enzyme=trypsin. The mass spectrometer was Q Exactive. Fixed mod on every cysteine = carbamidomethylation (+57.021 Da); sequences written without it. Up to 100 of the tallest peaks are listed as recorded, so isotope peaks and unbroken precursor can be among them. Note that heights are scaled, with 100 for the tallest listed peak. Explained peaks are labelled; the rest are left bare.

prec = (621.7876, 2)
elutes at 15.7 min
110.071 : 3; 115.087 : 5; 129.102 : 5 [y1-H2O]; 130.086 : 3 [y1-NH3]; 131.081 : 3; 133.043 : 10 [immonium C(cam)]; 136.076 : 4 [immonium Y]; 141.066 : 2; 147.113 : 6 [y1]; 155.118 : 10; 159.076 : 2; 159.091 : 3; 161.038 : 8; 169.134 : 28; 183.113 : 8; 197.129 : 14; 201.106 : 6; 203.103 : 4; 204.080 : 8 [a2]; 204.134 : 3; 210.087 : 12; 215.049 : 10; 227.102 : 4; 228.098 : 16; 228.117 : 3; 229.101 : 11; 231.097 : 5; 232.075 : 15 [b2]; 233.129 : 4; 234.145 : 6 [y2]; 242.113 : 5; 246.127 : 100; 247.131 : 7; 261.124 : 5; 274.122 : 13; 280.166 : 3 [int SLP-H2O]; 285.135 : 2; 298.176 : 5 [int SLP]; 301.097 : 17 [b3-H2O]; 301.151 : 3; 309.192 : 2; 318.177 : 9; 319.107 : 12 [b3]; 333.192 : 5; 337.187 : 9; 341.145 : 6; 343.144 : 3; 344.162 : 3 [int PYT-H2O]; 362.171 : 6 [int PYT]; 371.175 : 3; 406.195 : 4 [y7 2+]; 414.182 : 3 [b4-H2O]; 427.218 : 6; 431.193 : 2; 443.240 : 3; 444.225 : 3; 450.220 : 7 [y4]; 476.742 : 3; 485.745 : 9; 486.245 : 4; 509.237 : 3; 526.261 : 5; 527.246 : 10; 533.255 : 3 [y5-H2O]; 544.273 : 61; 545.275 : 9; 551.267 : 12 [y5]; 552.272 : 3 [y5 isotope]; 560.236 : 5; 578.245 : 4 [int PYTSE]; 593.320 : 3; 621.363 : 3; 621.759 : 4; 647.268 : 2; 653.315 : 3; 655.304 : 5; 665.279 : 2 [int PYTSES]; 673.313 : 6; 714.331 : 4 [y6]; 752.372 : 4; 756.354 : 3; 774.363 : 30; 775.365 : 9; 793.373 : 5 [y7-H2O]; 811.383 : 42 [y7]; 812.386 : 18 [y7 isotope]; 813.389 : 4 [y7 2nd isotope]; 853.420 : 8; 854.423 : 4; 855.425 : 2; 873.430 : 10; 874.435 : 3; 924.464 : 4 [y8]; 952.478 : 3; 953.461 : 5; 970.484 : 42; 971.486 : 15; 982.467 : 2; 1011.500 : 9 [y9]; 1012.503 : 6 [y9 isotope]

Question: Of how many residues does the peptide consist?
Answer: 11 residues long.

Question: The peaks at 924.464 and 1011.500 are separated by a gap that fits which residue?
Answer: Measured gap 87.036 versus residue mass 87.032: a match to serine (S).

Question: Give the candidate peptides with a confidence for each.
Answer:
  ACSLPYTSESK - 99%
Probably mixed in: CLPVTEPENGK [z=2] - y2 at 204.13 | b2 at 274.12 | y3 at 318.18 | b3 at 371.18 | y5 at 544.27 | y6 at 673.31 | y7 at 774.36 | y8 at 873.43 | y9 at 970.48